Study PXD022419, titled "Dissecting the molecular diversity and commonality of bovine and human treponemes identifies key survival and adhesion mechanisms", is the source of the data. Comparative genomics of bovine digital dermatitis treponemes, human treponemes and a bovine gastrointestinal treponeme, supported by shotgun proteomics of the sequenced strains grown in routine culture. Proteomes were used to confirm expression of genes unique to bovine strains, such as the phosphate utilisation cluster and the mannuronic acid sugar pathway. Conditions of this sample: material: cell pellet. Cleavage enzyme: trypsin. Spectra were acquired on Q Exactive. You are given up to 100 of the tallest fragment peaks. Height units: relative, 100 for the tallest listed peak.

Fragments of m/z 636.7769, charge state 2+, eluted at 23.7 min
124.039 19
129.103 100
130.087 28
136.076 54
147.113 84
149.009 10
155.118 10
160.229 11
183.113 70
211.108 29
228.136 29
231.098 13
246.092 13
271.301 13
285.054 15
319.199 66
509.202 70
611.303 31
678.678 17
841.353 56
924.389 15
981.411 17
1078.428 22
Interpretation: LNGM(+15.99)DDYETAK - 99%
Elemental formula: C52H81N13O22S
Mass error: +4.1 ppm
Matched intensity: 66%
Backbone bonds with an ion: 5 of 10
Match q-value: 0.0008
From protein: thymidine phosphorylase (FUT82_12420, A0AAE6IV10)
Precursor neutral mass: 1271.539 Da
Order not shown by the fragments: L1-N2, G3-M4, Y7-E8, T9-A10
Peak labels:
129.103 → y1-H2O
130.087 → y1-NH3
136.076 → Y immonium
147.113 → y1
211.108 → b2-NH3
228.136 → b2
231.098 → int. ET
319.199 → y3
611.303 → y5
841.353 → y7
924.389 → y8-CH4SO
981.411 → y9-CH4SO